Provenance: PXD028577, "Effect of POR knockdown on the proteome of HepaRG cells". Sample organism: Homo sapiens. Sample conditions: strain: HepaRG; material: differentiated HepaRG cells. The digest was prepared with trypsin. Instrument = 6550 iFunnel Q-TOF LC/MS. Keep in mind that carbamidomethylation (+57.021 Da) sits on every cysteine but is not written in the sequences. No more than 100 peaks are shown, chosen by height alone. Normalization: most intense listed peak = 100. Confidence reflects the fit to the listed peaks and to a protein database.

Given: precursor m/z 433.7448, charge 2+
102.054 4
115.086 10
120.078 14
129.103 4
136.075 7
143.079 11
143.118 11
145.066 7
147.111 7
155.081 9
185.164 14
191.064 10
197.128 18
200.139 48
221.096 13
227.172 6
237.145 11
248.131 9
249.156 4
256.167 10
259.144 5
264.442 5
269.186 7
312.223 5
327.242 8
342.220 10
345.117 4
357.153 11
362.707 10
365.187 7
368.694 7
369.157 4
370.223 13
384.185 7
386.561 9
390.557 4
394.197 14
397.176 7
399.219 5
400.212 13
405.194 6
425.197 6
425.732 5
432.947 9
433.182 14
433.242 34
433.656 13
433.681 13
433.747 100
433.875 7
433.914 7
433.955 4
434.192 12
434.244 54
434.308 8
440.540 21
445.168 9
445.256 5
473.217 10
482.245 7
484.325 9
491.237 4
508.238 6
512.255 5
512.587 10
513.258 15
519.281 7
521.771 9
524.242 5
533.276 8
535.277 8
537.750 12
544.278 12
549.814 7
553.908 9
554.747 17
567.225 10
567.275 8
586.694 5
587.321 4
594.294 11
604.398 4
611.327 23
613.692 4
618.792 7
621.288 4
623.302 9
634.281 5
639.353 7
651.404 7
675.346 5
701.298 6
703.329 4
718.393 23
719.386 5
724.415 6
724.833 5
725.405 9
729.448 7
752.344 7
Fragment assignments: none made
Peptide candidates: no confident match
Precursor neutral mass: 865.475 Da